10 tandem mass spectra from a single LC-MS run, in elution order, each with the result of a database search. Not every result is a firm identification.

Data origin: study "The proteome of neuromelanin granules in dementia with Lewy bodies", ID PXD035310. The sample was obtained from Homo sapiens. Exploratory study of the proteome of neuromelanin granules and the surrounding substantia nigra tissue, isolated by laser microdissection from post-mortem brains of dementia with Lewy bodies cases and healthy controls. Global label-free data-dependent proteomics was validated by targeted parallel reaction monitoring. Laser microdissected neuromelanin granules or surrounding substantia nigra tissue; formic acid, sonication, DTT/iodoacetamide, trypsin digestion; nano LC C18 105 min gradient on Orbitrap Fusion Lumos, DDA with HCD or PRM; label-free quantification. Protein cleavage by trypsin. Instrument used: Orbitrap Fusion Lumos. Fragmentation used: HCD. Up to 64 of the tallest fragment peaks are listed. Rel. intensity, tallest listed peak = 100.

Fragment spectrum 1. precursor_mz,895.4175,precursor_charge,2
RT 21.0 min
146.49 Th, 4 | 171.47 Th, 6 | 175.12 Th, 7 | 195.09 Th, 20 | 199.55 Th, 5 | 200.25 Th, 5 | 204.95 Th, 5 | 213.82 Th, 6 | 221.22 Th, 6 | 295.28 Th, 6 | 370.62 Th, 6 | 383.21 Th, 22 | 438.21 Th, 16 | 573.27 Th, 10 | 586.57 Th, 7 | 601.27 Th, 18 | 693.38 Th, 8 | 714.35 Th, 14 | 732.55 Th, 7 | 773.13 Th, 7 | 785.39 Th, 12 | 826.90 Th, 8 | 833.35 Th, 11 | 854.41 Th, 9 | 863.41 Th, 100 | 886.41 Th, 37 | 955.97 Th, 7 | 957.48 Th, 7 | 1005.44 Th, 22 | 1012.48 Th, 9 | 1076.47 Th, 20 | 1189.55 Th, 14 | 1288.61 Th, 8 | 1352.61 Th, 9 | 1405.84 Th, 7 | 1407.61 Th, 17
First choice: HGSK[Formyl]YLATASTM[Oxidation]DHAR (confidence 85%) / anything else (confidence 15%)
Cleavages seen: 9 of 15 | Organism: Homo sapiens | Neutral mass: 1788.820 Da
Ion assignments:
mz,ion
175.12,y1
195.09,b2
383.21,y3
438.21,b4
573.27,b11++
601.27,b5
714.35,b6
785.39,b7
833.35,y7
863.41,precursor-CH4SO++
886.41,precursor-H2O++
957.48,b9
1005.44,y9
1012.48,y10-CH4SO
1076.47,y10
1189.55,y11
1352.61,y12
1407.61,b13

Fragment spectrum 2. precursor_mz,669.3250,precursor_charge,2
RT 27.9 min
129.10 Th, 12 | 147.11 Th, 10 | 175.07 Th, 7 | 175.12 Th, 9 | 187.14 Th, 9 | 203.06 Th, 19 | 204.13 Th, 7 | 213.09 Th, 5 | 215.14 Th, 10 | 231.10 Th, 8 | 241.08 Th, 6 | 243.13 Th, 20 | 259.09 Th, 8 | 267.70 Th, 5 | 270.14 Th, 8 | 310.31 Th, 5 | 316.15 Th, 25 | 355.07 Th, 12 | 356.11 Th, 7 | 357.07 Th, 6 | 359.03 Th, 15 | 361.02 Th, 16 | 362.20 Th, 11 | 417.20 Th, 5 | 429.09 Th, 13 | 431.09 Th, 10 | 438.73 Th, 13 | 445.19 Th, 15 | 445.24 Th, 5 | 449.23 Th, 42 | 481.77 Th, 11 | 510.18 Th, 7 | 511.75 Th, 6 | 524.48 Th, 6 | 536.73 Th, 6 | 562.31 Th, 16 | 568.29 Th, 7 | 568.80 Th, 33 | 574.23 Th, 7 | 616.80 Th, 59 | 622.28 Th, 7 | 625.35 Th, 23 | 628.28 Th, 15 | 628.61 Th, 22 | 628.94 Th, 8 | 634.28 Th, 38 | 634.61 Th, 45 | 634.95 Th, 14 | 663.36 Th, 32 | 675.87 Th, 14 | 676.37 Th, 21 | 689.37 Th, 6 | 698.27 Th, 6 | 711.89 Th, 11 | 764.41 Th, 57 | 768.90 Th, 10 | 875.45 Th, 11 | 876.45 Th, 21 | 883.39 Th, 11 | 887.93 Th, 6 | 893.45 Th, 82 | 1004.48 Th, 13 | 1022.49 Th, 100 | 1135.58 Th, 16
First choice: SN[Deamidated]IEETTISSQK (confidence 95%)
Cleavages seen: 9 of 11 | Organism: Homo sapiens | Neutral mass: 1336.635 Da
Ion assignments:
mz,ion
129.10,y1-H2O
147.11,y1
175.07,a2
187.14,int TI-CO
203.06,b2
213.09,int ET-H2O
215.14,int TI
231.10,int ET
241.08,int EE-H2O
243.13,int IE
259.09,int EE
316.15,b3
362.20,y3
417.20,a4
445.19,b4
449.23,y4
511.75,y9++
562.31,y5
568.29,y10++
574.23,b5
616.80,y11-H2O++
663.36,y6
764.41,y7
875.45,y8-H2O
893.45,y8
1004.48,y9-H2O
1022.49,y9
1135.58,y10

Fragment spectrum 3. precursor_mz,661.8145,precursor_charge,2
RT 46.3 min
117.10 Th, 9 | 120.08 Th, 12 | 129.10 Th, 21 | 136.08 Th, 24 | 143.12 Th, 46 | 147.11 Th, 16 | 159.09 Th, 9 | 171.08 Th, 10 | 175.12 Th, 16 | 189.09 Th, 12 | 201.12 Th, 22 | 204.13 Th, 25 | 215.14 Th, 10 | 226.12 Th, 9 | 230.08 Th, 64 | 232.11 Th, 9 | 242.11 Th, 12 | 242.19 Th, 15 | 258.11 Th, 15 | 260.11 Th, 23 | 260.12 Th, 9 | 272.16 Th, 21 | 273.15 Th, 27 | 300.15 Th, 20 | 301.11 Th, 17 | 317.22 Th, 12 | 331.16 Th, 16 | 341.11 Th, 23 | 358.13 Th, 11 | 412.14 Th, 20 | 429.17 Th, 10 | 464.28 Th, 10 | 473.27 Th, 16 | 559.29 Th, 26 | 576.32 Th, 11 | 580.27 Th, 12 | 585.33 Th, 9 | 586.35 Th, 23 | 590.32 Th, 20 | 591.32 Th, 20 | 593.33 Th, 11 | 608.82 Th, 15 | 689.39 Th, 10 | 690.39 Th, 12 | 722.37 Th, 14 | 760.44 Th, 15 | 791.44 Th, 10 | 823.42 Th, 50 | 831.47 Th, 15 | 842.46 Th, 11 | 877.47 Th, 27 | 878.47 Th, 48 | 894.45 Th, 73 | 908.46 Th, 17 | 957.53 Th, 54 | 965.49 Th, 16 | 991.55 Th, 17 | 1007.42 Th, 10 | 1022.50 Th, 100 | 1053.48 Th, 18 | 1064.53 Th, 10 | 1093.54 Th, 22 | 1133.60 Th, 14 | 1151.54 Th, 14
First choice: no peptide assigned
Neutral mass: 1321.614 Da

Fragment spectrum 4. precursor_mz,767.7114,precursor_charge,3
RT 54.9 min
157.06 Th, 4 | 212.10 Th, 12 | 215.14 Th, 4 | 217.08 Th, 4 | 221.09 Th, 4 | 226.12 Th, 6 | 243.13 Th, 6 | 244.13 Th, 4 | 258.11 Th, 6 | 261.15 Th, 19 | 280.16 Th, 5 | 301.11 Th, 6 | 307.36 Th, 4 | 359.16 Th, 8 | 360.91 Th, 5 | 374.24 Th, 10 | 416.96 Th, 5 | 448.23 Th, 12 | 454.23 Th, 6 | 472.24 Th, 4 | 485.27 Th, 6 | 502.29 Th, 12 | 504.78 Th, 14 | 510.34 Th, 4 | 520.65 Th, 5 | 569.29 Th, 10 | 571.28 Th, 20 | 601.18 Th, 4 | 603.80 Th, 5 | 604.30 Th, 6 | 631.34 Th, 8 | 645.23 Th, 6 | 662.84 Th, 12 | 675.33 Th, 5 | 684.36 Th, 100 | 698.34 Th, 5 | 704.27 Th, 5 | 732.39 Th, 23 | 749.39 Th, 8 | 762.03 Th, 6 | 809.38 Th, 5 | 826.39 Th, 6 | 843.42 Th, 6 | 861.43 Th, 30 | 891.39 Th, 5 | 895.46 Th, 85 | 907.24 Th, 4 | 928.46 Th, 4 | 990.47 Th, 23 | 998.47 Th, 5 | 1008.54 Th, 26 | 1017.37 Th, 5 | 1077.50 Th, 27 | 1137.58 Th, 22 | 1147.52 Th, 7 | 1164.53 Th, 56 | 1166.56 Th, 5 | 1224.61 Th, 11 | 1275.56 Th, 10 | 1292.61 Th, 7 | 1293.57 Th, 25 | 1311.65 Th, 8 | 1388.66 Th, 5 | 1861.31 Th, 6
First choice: [Carbamidomethyl]-IREDLPNLESSEETEQINK (confidence 65%) / anything else (confidence 35%)
Neutral mass: 2300.112 Da
Ion assignments:
mz,ion
212.10,int PN
215.14,int LE-CO
217.08,int ES
243.13,int LE
244.13,y2-NH3
258.11,int EQ
261.15,y2
359.16,int TEQ
374.24,y3
448.23,b7++
454.23,int PNLE
472.24,int TEQI
485.27,y4-NH3
502.29,y4
504.78,b8++
569.29,b9++
571.28,b4
603.80,b10-H2O++
604.30,b10-NH3++
631.34,y5
684.36,b5
732.39,y6
762.03,precursor-NH3+++
809.38,y14++
843.42,y7-H2O
861.43,y7
895.46,b7
990.47,y8
1008.54,b8
1077.50,y9
1137.58,b9
1164.53,y10
1224.61,b10
1275.56,y11-H2O
1293.57,y11
1311.65,b11

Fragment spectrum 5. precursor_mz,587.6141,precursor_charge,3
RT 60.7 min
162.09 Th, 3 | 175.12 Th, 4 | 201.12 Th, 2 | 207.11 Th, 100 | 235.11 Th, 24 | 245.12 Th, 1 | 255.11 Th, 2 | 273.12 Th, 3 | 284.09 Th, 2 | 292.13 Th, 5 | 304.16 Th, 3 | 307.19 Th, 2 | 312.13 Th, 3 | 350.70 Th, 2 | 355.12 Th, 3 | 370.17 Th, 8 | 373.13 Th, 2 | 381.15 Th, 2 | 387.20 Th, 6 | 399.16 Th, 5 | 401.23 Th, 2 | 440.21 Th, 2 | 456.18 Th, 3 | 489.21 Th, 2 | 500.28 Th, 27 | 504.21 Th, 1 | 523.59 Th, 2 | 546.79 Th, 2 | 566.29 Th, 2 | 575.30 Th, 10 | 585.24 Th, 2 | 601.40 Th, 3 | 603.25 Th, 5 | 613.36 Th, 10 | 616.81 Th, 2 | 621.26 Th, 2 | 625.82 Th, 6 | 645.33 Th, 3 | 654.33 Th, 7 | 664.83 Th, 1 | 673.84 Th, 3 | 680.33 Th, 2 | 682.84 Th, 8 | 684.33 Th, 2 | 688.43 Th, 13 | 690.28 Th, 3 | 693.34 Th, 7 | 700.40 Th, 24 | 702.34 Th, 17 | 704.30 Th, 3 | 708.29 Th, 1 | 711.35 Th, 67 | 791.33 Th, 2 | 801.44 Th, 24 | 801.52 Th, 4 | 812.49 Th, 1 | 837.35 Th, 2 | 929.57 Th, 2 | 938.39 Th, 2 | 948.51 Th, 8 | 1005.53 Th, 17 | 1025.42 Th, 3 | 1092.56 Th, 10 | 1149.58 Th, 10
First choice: no reliable match
Neutral mass: 1759.820 Da

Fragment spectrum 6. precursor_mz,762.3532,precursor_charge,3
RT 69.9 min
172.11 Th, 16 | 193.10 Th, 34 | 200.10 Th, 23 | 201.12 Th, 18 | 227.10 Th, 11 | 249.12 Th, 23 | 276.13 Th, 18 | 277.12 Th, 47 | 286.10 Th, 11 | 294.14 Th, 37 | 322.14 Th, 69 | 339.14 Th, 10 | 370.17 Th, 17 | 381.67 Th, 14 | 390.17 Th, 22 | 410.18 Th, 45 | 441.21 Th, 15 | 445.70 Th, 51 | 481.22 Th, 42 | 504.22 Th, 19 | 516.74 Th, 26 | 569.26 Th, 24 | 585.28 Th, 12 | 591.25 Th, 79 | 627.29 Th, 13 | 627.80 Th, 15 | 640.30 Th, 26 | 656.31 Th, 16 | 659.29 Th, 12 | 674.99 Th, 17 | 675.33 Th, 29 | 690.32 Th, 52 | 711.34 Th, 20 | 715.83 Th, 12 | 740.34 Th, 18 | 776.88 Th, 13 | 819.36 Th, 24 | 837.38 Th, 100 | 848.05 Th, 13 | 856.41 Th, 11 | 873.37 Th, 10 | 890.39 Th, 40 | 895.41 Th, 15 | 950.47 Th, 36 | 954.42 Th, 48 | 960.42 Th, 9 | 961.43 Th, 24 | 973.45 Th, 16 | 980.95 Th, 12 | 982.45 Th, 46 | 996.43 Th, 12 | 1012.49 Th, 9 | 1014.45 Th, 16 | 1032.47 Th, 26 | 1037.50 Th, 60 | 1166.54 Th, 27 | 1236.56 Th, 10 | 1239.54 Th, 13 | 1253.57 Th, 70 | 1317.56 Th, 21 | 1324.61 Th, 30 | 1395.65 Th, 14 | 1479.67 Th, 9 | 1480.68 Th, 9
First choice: none found
Neutral mass: 2284.038 Da

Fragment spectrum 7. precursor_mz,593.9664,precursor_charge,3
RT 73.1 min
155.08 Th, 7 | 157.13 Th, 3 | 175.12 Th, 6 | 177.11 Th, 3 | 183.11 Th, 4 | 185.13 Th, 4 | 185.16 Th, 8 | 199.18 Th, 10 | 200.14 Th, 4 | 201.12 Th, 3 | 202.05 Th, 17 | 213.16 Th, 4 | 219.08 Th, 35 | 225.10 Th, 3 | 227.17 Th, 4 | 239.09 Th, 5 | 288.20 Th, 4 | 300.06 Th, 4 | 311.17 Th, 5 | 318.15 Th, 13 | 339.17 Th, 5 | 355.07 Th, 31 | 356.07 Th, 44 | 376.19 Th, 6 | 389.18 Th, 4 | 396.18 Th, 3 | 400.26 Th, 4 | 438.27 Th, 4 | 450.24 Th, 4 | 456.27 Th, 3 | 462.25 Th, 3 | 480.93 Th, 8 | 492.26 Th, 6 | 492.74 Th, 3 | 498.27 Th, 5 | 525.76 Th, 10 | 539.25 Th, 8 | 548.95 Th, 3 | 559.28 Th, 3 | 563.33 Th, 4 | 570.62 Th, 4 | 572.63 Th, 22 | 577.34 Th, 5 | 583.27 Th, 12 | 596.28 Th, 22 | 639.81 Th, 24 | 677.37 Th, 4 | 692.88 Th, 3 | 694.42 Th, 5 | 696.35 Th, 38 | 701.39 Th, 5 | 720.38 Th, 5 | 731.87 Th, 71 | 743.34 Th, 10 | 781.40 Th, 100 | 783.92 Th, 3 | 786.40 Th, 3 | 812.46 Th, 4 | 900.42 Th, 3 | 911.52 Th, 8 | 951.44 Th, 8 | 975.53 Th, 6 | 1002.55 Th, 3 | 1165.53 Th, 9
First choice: no peptide assigned
Neutral mass: 1778.877 Da

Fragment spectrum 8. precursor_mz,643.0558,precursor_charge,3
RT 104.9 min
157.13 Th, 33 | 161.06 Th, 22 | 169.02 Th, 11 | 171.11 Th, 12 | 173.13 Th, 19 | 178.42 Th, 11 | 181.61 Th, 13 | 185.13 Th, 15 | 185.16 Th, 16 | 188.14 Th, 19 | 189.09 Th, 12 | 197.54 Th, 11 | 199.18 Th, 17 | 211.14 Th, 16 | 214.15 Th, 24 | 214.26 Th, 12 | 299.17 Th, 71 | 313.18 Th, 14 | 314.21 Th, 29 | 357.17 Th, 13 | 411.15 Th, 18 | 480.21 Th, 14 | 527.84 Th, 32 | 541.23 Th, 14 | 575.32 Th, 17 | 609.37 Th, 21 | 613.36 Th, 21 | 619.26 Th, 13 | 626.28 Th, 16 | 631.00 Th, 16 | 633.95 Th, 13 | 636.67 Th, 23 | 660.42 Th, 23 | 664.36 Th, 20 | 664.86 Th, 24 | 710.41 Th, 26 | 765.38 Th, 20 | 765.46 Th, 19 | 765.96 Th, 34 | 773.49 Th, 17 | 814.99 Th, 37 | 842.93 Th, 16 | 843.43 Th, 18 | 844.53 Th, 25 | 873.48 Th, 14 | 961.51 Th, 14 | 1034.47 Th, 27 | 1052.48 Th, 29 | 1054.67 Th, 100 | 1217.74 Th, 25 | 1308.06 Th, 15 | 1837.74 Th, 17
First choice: [Carbamidomethyl]-LQVAQLYPIAIFIKPR (confidence 80%) / anything else (confidence 20%)
Neutral mass: 1926.146 Da
Ion assignments:
mz,ion
171.11,b1
299.17,b2
313.18,int AQL
527.84,y9++
609.37,y10++
660.42,y5
710.41,b6
765.46,y13++
765.96,y13++ isotope
773.49,y6
814.99,y14++
844.53,y7
873.48,b7
1054.67,y9
1217.74,y10

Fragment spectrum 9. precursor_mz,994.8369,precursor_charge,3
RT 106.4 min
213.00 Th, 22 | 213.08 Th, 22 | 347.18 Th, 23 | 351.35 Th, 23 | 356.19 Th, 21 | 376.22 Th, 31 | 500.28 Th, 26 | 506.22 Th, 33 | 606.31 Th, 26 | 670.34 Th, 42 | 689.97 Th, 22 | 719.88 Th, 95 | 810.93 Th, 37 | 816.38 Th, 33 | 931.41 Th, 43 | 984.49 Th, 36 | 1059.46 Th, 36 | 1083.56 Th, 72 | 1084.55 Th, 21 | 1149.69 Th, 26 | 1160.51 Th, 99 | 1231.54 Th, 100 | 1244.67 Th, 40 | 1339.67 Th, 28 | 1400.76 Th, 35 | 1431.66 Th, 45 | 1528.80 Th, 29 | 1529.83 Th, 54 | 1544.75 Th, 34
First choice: unassigned
Neutral mass: 2981.489 Da

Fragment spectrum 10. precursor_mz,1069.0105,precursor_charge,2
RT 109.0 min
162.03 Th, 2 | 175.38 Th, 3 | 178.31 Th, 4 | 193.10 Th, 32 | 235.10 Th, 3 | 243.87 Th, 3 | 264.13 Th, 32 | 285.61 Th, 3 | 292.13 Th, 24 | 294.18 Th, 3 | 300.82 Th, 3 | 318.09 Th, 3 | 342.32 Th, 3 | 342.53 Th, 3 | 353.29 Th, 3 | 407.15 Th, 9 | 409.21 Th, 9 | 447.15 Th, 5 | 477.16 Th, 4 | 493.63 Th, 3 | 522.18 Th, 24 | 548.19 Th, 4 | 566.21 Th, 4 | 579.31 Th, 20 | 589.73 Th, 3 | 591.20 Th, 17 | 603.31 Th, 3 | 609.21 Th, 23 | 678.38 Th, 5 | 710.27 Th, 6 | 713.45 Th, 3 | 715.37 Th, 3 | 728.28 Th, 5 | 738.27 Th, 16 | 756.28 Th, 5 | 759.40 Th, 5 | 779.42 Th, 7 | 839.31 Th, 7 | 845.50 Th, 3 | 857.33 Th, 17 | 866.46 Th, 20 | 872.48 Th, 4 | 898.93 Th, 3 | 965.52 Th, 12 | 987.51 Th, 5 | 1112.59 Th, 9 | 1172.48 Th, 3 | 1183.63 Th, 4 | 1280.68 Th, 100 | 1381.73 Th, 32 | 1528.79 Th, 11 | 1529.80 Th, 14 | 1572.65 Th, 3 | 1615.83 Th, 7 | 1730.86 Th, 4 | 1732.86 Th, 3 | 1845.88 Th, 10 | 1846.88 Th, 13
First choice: [Carbamidomethyl]-YADDSFTPAFVSTVGIDFK (confidence 70%) / anything else (confidence 30%)
Neutral mass: 2136.006 Da
Ion assignments:
mz,ion
193.10,a1
235.10,int SF
264.13,a2
292.13,b2
294.18,y2
318.09,int DDS
407.15,b3
409.21,y3
522.18,b4
579.31,y5
591.20,b5-H2O
603.31,int PAFVST
609.21,b5
678.38,y6
728.28,a6
738.27,b6-H2O
756.28,b6
779.42,y7
839.31,b7-H2O
857.33,b7
866.46,y8
965.52,y9
1112.59,y10
1172.48,b10
1183.63,y11
1280.68,y12
1381.73,y13
1528.79,y14
1529.80,y14 isotope
1615.83,y15
1730.86,y16
1845.88,y17
1846.88,y17 isotope